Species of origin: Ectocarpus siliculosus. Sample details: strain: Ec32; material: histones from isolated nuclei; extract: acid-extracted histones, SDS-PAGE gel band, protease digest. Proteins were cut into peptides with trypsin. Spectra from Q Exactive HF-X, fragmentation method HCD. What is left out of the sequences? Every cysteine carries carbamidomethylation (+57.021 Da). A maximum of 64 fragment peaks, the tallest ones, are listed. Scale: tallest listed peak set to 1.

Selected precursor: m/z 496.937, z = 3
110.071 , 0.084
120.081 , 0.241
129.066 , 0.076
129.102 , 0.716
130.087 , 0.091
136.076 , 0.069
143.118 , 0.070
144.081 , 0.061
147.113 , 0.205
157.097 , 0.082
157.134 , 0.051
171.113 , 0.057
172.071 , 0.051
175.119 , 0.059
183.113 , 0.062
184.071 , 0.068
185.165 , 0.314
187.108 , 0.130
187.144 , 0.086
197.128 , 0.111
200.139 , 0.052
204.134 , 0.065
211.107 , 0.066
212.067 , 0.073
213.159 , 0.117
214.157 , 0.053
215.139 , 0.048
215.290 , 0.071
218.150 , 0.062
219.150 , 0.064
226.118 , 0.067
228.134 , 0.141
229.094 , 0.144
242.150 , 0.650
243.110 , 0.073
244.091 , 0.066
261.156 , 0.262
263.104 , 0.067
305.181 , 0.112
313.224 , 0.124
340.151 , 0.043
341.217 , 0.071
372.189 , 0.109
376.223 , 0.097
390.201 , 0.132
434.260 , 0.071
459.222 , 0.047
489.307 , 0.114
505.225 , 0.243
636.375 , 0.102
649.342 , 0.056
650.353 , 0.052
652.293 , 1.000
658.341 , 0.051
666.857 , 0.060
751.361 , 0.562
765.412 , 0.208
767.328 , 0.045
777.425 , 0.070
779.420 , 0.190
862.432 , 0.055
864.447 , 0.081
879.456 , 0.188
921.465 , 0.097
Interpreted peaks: 110.07 [imm. H], 120.08 [imm. F], 129.10 [a2], 130.09 [y1-NH3], 147.11 [y1], 157.10 [b2], 200.14 [y2-H2O], 218.15 [y2], 649.34 [y5], 658.34 [y12-NH3++], 666.86 [y12++]
Proposed sequence: GVNGALEAKFFHAK - 90%
PTMs: none | Molecular formula: C69H105N19O18 | Theoretical neutral mass: 1487.7885 Da | Explained intensity: 19% | Bonds covered: 4 of 13 | Neutral mass: 1487.789 Da
Likely interfering peptide: INEFLATGK, 2+, precursor 496.77. Ions: 204.13 [y2], 228.13 [b2], 305.18 [y3], 489.31 [y5], 636.38 [y6], 765.41 [y7], 879.46 [y8]